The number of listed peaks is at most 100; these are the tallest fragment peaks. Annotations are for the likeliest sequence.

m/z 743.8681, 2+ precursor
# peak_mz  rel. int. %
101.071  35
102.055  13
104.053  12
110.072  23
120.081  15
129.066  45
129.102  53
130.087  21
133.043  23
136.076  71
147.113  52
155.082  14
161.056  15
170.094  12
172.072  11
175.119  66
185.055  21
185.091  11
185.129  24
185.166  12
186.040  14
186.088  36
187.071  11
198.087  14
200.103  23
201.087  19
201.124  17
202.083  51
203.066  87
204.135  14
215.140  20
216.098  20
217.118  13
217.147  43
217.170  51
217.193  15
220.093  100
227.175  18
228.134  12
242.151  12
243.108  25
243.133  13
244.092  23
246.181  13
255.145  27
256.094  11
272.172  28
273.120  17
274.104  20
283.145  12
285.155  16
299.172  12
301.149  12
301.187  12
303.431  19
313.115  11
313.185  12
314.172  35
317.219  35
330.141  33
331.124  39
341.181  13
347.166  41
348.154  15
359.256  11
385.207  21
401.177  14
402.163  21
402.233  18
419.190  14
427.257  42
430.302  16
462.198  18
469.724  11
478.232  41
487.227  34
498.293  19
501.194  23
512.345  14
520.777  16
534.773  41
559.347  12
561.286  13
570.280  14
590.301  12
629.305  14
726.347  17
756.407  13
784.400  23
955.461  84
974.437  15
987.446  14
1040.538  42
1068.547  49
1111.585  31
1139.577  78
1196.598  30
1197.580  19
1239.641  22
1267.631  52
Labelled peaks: 220.093 = y2 +NS, 348.154 = y4 +GA, 419.190 = y5 +A, 216.098 = b2 +TN, 331.124 = b3 +D, 487.227 = b4 +R, 784.400 = b7 +PSI, 955.461 = b9 +GN, 478.232 = b9++, 1068.547 = b10 +L, 534.773 = b10++, 1139.577 = b11 +A, 1196.598 = b12 +G, 1267.631 = b13 +A, 202.083 = y2-H2O, 203.066 = y2-NH3, 273.120 = y3-H2O, 274.104 = y3-NH3, 330.141 = y4-H2O, 401.177 = y5-H2O, 402.163 = y5-NH3, 198.087 = b2-H2O, 313.115 = b3-H2O, 469.724 = b9-NH3++, 561.286 = b11-H2O++, 590.301 = b12-NH3++, 1111.585 = a11, 1239.641 = a13, 200.103 = int. AGA, 242.151 = int. LAG, 243.108 = int. GAN, 285.155 = int. IGN, 299.172 = int. NLA, 313.185 = int. LAGA
Call: TNDRPSIGNLAGANS
Conf.: confident
Lower-ranked matches: none
Mods: none
Chemical formula: C59H99N21O24
Error: +3.0 ppm
Matched intensity: 42%
Neutral mass: 1485.722 Da
Specificity: one end was not made by the enzyme
Stretches of unproven order: T1-N2, P5-I7, G8-N9, N14-S15

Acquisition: The sample was digested using trypsin. For these spectra the fragmentation method was HCD.